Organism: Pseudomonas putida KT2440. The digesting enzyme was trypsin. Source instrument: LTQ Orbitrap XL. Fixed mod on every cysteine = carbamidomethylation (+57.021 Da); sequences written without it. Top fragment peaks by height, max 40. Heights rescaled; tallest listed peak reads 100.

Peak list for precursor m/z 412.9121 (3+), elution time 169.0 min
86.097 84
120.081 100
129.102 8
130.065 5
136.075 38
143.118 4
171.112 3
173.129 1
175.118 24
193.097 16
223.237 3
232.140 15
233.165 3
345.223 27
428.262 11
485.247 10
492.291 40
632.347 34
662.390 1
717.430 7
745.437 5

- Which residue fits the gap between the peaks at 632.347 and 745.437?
  Subtraction gives 113.090, which matches the residue mass of leucine or isoleucine (L/I) (113.084).

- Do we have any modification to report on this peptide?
  No reportable modification.

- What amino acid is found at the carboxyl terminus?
  Arginine, written R.

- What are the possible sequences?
  RAVTFGLFLGR
Posterior probability: 0.99

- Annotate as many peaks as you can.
  imm L/I (86.10), imm F (120.08), int AV-CO (143.12), int AV (171.11), y1 (175.12), y2 (232.14), y3 (345.22), b4 (428.26), y4 (492.29), b6 (632.35), y6 (662.39), b7 (745.44)

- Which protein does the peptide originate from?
  Phosphoenolpyruvate carboxylase (ppc, Q88MR4), residues 378 to 388.

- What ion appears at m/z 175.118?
  Ion: y1. m/z: 175.118. Corresponds to the last residue (R), charge 1+.

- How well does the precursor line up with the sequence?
  The mass error is +0.5 ppm, as the calculated m/z is 412.9119.